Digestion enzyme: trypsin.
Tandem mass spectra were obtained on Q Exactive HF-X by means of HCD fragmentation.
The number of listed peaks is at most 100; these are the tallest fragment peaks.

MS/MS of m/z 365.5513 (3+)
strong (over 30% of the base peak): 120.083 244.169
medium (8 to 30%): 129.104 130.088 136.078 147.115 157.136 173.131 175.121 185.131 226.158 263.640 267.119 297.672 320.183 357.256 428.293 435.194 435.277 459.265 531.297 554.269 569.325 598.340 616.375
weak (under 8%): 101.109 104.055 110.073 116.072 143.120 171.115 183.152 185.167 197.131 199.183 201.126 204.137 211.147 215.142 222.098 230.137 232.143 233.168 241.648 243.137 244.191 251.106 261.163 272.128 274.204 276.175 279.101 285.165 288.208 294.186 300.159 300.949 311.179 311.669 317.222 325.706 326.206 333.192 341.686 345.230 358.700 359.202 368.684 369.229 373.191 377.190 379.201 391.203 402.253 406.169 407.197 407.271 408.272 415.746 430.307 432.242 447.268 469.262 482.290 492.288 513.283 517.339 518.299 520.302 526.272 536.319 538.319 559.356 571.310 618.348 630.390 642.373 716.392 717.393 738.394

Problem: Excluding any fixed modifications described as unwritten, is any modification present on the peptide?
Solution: No.

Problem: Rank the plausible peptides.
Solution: {"FKDYIALPK": "99%"}

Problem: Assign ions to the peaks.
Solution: 101.109 [imm. K], 120.083 [imm. F], 129.104 [y1-H2O], 130.088 [y1-NH3], 136.078 [imm. Y], 147.115 [y1], 226.158 [y2-H2O], 244.169 [y2], 276.175 [b2], 357.256 [y3], 373.191 [b3-H2O], 391.203 [b3], 407.197 [int KDY], 428.293 [y4], 526.272 [a4], 554.269 [b4], 738.394 [b6]